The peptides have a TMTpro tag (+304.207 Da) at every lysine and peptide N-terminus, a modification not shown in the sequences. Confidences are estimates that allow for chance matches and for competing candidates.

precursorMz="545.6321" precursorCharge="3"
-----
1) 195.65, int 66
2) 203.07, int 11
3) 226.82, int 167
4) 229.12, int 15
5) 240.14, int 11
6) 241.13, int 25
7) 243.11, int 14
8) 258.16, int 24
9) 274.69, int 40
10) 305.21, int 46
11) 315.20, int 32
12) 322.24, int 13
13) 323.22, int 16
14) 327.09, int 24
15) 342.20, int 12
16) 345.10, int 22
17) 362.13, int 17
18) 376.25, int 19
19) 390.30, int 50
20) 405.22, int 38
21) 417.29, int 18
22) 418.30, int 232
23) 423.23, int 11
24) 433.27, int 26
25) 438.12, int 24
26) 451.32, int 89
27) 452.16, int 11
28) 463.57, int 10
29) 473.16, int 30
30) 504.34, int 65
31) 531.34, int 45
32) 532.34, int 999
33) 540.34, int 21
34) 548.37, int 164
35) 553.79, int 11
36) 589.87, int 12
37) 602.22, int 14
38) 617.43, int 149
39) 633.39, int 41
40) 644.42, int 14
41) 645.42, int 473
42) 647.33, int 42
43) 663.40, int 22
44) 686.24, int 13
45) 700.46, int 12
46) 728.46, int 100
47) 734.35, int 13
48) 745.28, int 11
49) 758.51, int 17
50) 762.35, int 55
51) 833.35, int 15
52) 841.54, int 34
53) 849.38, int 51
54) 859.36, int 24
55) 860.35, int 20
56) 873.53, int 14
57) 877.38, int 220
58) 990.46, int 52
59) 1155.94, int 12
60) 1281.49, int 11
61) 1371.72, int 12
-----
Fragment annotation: b2 at 532.34, b3 at 645.42, b1 at 418.30, y7 at 877.38, a3 at 617.43, a2 at 504.34, y6 at 762.35, y8 at 990.46, a1 at 390.30, intact tag at 305.21, y5 at 647.33, y3 at 405.22, int. DDNQ at 473.16, y2-17 at 241.13, y2 at 258.16, y7-18 at 859.36, int. DDN at 345.10, y7-17 at 860.35, b4 at 758.51, int. LD at 229.12, int. NQ at 243.11, b5 at 873.53, int. LLD at 342.20, y2-18 at 240.14
Sequence: INLLDDNQFT[Dehydrated]R
Probability: 85%
Also possible: none
Elemental formula: C66[13C]7H116N18[15N]2O22; Calculated mass: 1633.8749 Da; Error: -0.2 ppm; Matched intensity: 68%; Bond coverage: 8 of 10; Precursor neutral mass: 1633.874 Da; Order not shown by the fragments: N7-Q8, T10-R11

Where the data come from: Proteolysis: trypsin. MS used: Orbitrap Fusion Lumos.